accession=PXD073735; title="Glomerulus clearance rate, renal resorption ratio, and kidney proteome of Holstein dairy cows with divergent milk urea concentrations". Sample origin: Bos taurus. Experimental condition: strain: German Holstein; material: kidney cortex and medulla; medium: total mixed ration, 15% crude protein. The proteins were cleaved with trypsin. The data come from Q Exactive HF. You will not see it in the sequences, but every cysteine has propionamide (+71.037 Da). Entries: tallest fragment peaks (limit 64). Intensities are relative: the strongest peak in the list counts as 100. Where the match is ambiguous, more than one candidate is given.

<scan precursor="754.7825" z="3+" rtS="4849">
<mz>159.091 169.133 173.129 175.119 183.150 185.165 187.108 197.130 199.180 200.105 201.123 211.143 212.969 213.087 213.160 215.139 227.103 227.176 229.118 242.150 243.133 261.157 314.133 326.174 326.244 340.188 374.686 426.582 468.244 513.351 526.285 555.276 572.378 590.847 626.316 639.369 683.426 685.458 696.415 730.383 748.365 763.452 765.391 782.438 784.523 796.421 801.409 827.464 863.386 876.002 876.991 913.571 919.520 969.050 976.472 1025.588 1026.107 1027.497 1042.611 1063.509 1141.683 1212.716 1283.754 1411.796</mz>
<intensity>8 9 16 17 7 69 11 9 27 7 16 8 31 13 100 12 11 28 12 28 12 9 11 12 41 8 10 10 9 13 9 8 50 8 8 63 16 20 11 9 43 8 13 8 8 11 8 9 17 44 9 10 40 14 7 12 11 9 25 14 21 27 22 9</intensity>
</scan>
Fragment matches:
173.129  internal-SL-CO
183.150  internal-LP-CO
185.165  a2
187.108  internal-VS
199.180  internal-LL-CO
201.123  internal-SL
211.143  internal-LP
213.160  b2
215.139  internal-EL-CO
227.103  internal-PE
227.176  internal-LL
229.118  internal-VE
242.150  internal-LQ
243.133  internal-EL
314.133  internal-SPE
326.244  b3
340.188  internal-PEL
468.244  internal-PELQ
572.378  y5
685.458  y6
784.523  y7
827.464  y15 2+
876.002  y16 2+
913.571  y8
919.520  y17 2+
969.050  y18 2+
1025.588  y19 2+
1042.611  y9
1141.683  y10
1212.716  y11
1283.754  y12
1411.796  y13
Potential peptides:
  VLLVSPELQAAVEEVLPSLKK [0.99]
Source protein: long-chain-fatty-acid--CoA ligase (SLC27A2, F1MQP2)
Species: Bos taurus
Measured neutral mass: 2261.326 Da
Residues the ladder does not order: V1-L2, E7-L8, P17-K21